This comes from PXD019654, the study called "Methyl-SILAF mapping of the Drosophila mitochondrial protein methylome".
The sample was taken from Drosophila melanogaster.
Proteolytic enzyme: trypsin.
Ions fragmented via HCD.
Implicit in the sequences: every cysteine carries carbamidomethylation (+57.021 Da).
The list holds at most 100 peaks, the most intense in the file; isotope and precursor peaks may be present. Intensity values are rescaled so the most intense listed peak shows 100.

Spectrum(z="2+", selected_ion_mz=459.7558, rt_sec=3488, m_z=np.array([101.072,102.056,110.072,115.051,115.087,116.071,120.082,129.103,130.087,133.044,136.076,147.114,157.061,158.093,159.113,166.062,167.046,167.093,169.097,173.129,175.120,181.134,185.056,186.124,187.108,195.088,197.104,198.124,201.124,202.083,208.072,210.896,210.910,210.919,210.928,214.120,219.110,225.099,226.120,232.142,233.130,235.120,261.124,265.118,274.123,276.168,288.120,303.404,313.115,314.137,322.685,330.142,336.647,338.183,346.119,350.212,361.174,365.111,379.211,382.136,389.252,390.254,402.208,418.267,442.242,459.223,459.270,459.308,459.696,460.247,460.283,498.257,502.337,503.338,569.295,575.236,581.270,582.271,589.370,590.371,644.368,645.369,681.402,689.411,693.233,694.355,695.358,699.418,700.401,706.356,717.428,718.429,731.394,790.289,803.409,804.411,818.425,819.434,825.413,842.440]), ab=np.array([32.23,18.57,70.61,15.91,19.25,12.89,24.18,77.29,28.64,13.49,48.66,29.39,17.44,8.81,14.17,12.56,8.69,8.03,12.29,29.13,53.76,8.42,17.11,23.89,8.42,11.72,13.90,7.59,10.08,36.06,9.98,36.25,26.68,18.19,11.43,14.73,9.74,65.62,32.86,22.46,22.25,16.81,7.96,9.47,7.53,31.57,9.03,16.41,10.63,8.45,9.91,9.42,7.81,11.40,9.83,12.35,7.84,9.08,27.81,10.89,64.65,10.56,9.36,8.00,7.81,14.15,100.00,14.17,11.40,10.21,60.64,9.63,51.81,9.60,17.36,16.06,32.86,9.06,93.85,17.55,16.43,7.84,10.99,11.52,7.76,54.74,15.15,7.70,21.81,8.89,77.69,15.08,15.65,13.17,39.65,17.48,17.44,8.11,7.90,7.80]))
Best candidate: SNQSILTR [very strong]
Mods: none; Formula: C37H67N13O14; Theoretical neutral mass: 917.4930 Da; Error: +4.4 ppm; Matched intensity: 27%; Backbone bonds with an ion: 6 of 7; Precursor neutral mass: 917.497 Da
Fragment ions:
175.120	y1
276.168	y2
389.252	y3
502.337	y4
589.370	y5
717.428	y6
202.083	b2
330.142	b3
158.093	y1-NH3
699.418	y6-H2O
700.401	y6-NH3
350.212	y6-H2O++
185.056	b2-NH3
313.115	b3-NH3
101.072	Imm-Q
390.254	y3 isotope
503.338	y4 isotope
590.371	y5 isotope
718.429	y6 isotope